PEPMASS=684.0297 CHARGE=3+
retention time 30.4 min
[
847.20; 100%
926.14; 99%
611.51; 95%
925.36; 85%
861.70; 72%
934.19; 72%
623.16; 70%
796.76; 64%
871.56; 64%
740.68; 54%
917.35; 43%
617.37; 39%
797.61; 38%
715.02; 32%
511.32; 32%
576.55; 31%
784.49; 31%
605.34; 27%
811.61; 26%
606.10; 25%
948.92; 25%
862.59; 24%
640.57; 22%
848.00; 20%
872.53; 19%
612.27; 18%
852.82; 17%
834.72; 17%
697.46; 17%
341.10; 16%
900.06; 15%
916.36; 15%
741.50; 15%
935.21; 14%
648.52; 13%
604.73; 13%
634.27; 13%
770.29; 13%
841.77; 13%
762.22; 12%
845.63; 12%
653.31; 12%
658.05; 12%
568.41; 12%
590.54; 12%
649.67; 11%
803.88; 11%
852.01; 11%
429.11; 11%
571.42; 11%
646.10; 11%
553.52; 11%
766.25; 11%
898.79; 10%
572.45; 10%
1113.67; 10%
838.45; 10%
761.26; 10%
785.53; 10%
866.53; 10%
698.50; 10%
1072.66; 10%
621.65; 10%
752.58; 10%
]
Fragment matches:
511.32 → y5
697.46 → y6
784.49 → y7
871.56 → y8
604.73 → y11^2
640.57 → y12^2
740.68 → y14^2
796.76 → y15^2
861.70 → y16^2
925.36 → y17^2
571.42 → b5
590.54 → b11^2
634.27 → b12^2
834.72 → b16^2
948.92 → b18^2
698.50 → y6 M+1
785.53 → y7 M+1
872.53 → y8 M+1
Likeliest peptide: SLQELLSAHSLSSWGAEVK[+8.0142] (confidence 0.99)
Mods: a heavy SILAC label on K19 | Elemental formula: C84[13C]6H144N22[15N]2O30 | Calculated monoisotopic mass: 2049.0622 Da | Protein match: Poly [ADP-ribose] polymerase (Parp1, Q921K2) | Neutral mass: 2049.067 Da | Stretches of unproven order: S1-L2, L6-S7, H9-L11, G15-A16, E17-V18

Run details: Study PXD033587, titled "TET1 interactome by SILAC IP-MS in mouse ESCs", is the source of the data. The sample is from Mus musculus. Experimental condition: material: embryonic stem cells; silac mix: empty vector IP (light) vs Tet1 FLAG IP (heavy). Proteins were digested with trypsin. The mass spectrometer used was LTQ Orbitrap Velos, with CID as the fragmentation method. Fragment m/z values are accurate only to about 0.5.